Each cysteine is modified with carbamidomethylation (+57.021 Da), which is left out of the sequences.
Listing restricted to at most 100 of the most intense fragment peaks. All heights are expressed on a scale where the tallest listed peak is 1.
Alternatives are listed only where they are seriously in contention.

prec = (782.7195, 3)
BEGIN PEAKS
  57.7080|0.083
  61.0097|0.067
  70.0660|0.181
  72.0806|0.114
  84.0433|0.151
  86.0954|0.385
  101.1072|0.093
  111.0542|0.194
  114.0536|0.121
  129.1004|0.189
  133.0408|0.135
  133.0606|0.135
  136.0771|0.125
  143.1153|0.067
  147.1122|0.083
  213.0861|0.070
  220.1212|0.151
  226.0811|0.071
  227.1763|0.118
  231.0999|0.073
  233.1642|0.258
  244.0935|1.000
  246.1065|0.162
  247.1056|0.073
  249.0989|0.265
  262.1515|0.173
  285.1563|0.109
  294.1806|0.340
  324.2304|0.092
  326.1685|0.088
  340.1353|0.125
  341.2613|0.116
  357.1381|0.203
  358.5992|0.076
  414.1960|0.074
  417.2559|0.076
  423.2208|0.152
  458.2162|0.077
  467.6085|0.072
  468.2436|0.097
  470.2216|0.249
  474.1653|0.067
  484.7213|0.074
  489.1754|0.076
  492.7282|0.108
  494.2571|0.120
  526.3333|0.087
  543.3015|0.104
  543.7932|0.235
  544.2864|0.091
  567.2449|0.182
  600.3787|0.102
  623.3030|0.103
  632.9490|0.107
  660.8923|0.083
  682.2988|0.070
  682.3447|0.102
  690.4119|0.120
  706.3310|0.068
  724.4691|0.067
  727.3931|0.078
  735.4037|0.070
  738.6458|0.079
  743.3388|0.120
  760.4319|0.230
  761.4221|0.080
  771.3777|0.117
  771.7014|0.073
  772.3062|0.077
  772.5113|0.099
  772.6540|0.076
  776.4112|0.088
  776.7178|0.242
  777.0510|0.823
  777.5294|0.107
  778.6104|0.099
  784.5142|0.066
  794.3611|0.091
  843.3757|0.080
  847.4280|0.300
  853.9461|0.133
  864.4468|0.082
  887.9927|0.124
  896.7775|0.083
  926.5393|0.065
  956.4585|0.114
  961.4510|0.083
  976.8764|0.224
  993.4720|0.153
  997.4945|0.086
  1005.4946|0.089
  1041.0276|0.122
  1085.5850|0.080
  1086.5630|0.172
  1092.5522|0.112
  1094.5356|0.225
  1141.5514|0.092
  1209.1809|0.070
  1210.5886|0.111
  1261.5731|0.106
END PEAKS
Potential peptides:
#1 QHSSSNMVIMLIGNKSDLESR	90%
Chemical formula: C96H164N30O34S2; Calculated monoisotopic mass: 2345.1468 Da; Matched intensity: 22%; Bond coverage: 8 of 20; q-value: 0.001; Taxon: Equus caballus; Neutral mass: 2345.137 Da
Fragment matches:
imm. V	72.0806
imm. E-H2O	84.0433
imm. L/I	86.0954
imm. K	101.1072
b2-NH3	249.0989
y2	262.1515
b9^2+	492.7282
y6	706.3310
b7	772.3062
precursor-H2O^3+	776.7178
precursor-NH3^3+	777.0510
b16^2+	864.4468
y18^2+	997.4945
y9	1005.4946
y19^2+	1041.0276
b11-H2O	1210.5886

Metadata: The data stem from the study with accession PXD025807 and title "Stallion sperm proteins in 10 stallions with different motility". Sampled organism(s): Equus caballus. Conditions of this sample: material: spermatozoa; method: reversed-phase UHPLC, positive ESI, Q-TOF, auto MS/MS, label-free. Proteins were cut into peptides with trypsin. Method used for fragmentation: CID.